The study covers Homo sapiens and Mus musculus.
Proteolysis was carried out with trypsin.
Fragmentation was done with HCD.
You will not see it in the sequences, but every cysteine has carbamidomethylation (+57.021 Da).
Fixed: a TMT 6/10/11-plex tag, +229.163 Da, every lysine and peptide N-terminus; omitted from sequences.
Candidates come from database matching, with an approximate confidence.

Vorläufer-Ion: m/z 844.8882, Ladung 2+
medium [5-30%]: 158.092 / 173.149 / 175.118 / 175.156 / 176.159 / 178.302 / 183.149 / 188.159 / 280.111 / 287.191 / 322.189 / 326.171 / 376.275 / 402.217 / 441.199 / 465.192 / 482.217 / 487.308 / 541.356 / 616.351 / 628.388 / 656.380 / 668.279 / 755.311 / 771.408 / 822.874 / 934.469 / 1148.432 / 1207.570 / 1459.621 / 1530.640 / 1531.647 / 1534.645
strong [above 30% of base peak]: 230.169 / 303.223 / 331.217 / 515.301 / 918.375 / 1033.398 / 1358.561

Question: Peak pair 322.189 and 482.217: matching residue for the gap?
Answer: It works out to 160.028, which fits cysteine (C) with carbamidomethylation (residue mass 160.031).

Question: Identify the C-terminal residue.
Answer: Residue: arginine (R).

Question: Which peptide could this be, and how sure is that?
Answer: TPLDDYSGECFR
Conf.: firm

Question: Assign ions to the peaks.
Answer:
whole tag: 230.169
y11: 1358.561
b1: 331.217
y7: 918.375
a1: 303.223
y8: 1033.398
b5: 771.408
y1: 175.118
a4: 628.388
b4: 656.380
y3: 482.217
y9: 1148.432
internal PLDD: 441.199
y3-NH3: 465.192
internal PLD: 326.171
b9: 1207.570
y6: 755.311
y1-NH3: 158.092
y5: 668.279
b6: 934.469
b3: 541.356
y2: 322.189